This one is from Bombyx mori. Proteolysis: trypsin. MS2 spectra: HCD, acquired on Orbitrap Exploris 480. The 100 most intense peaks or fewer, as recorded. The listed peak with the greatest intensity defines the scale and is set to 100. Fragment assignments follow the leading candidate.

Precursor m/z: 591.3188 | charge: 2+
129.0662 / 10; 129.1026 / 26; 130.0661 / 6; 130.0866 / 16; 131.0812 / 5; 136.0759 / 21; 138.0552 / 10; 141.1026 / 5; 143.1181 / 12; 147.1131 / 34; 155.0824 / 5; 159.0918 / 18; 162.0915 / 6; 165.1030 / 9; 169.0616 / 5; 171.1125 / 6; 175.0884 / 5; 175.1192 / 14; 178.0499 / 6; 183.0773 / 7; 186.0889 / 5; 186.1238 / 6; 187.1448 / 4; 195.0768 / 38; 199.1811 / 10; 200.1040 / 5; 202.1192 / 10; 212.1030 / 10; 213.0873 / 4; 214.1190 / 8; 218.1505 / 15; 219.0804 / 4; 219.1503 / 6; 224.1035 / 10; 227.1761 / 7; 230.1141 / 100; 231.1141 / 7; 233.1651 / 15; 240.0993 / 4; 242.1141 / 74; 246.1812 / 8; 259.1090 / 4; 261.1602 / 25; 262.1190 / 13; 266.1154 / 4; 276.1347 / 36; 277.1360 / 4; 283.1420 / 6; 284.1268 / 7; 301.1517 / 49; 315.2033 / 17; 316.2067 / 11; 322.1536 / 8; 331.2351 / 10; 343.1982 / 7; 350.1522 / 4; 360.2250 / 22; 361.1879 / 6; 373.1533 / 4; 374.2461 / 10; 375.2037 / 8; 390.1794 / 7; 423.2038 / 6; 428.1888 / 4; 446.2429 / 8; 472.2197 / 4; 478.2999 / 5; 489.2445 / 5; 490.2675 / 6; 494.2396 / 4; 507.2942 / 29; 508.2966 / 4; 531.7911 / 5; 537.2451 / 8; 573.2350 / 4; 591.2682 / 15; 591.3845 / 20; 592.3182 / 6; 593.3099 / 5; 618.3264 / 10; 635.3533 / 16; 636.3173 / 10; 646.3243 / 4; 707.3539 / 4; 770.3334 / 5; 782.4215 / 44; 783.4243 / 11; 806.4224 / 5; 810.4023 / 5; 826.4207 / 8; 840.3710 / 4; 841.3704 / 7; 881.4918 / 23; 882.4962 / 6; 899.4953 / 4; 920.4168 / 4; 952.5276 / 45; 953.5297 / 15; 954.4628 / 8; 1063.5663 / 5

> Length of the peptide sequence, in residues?
10 residues long.

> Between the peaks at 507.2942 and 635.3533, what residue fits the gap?
It works out to 128.0591, which fits glutamine (Q) (residue mass 128.0586).

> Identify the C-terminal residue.
The residue is lysine (K).

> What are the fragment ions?
129.10 y1-H2O, 130.09 y1-NH3, 147.11 y1, 202.12 a2, 212.10 b2-H2O, 213.09 b2-NH3, 230.11 b2, 246.18 y2, 283.14 b3-H2O, 284.13 b3-NH3, 301.15 b3, 343.20 y3-NH3, 360.23 y3, 361.19 internal FNV, 375.20 internal VFQ, 390.18 internal QFN, 423.20 internal FQF, 446.24 internal QAVF, 489.24 internal QFNV, 490.27 y4-NH3, 507.29 y4, 508.30 y4 isotope, 537.25 internal FQFN, 618.33 y5-NH3, 635.35 y5, 782.42 y6, 783.42 y6 isotope, 881.49 y7, 882.50 y7 isotope, 952.53 y8, 953.53 y8 isotope, 1063.57 y9-NH3

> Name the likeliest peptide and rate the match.
TQAVFQFNVK (0.99)